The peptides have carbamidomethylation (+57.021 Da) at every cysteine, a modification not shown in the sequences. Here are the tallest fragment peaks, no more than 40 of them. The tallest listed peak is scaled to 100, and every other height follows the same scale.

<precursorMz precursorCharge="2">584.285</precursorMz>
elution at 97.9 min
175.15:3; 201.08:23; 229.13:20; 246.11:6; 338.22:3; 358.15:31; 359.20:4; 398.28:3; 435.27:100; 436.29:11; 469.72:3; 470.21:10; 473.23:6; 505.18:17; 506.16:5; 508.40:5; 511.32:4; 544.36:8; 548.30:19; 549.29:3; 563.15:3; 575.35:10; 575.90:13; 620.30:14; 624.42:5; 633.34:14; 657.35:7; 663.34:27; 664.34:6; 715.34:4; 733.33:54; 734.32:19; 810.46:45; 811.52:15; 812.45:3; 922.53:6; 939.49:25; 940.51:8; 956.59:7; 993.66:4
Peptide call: DLEFDIPYR
Confidence: confident
Mods: none | Calculated mass: 1166.5608 Da | Matched intensity: 85% | Backbone bonds with an ion: 7 of 8 | From protein: FACT complex subunit (AB1Y20_009890, A0AB34K595) | Observed mass: 1166.555 Da
Annotation:
m/z 175.15: y(1)
m/z 338.22: y(2)
m/z 435.27: y(3)
m/z 548.30: y(4)
m/z 663.34: y(5)
m/z 810.46: y(6)
m/z 939.49: y(7)
m/z 470.21: y(7)²⁺
m/z 229.13: b(2)
m/z 358.15: b(3)
m/z 505.18: b(4)
m/z 620.30: b(5)
m/z 733.33: b(6)
m/z 993.66: b(8)
m/z 922.53: y(7)-NH3
m/z 715.34: b(6)-H2O
m/z 201.08: a(2)
m/z 575.35: precursor-H2O²⁺
m/z 359.20: b(3) isotope
m/z 436.29: y(3) isotope
m/z 506.16: b(4) isotope
m/z 549.29: y(4) isotope
m/z 664.34: y(5) isotope
m/z 734.32: b(6) isotope
m/z 811.52: y(6) isotope
m/z 940.51: y(7) isotope

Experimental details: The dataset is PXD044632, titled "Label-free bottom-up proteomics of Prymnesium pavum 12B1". The biological source of the sample is Prymnesium parvum. Sample conditions: strain: 12B1; material: lyophilized cell pellet; extract: tryptic peptides (urea/SDS lysate). The protease used was trypsin. The peptide ions were fragmented by CID; the mass spectrometer was Orbitrap Fusion. Low-resolution MS/MS; allow 0.5 m/z on fragment masses.